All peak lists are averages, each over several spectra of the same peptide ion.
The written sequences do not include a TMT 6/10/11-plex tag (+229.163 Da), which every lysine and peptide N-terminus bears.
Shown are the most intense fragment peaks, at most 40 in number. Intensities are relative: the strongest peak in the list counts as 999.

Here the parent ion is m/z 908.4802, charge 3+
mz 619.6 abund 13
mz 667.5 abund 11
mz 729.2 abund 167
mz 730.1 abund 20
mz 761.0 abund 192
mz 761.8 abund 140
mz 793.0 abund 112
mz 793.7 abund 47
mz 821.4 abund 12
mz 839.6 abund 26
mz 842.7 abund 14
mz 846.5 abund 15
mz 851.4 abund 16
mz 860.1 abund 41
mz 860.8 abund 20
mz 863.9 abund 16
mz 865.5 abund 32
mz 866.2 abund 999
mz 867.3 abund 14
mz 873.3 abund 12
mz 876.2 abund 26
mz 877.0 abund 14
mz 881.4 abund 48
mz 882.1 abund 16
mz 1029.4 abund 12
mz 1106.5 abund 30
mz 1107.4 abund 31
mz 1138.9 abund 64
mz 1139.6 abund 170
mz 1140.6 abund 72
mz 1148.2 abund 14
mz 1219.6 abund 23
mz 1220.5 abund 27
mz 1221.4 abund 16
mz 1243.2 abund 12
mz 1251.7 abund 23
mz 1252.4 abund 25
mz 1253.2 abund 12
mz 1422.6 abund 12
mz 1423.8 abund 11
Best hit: AM[Oxidation]PNILM[Oxidation]LRPADGNETAGAYK
Probability: 0.90
Other possibilities: none
Modified residues: oxidation on M2 and oxidation on M7
Chemical formula: C112[13C]8H197N29[15N]2O36S2
Calculated monoisotopic mass: 2722.4188 Da
Matched intensity: 17%
Bond coverage: 3 of 20
Source protein: Transketolase, chloroplastic (Q7SIC9)
Residues: 497-517
Annotation:
mz 619.6 abund 13 ?
mz 667.5 abund 11 ?
mz 729.2 abund 167 ?
mz 730.1 abund 20 ?
mz 761.0 abund 192 ?
mz 761.8 abund 140 ?
mz 793.0 abund 112 b12 2+
mz 793.7 abund 47 ?
mz 821.4 abund 12 ?
mz 839.6 abund 26 y6
mz 842.7 abund 14 ?
mz 846.5 abund 15 ?
mz 851.4 abund 16 ?
mz 860.1 abund 41 ?
mz 860.8 abund 20 ?
mz 863.9 abund 16 ?
mz 865.5 abund 32 ?
mz 866.2 abund 999 ?
mz 867.3 abund 14 ?
mz 873.3 abund 12 ?
mz 876.2 abund 26 ?
mz 877.0 abund 14 ?
mz 881.4 abund 48 ?
mz 882.1 abund 16 ?
mz 1029.4 abund 12 ?
mz 1106.5 abund 30 ?
mz 1107.4 abund 31 ?
mz 1138.9 abund 64 y19 2+
mz 1139.6 abund 170 y9
mz 1140.6 abund 72 y9 13C
mz 1148.2 abund 14 ?
mz 1219.6 abund 23 ?
mz 1220.5 abund 27 ?
mz 1221.4 abund 16 ?
mz 1243.2 abund 12 ?
mz 1251.7 abund 23 ?
mz 1252.4 abund 25 ?
mz 1253.2 abund 12 ?
mz 1422.6 abund 12 ?
mz 1423.8 abund 11 ?

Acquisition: Origin (species): Zea mays. For these spectra the fragmentation method was CID. Fragment m/z values are accurate only to about 0.5.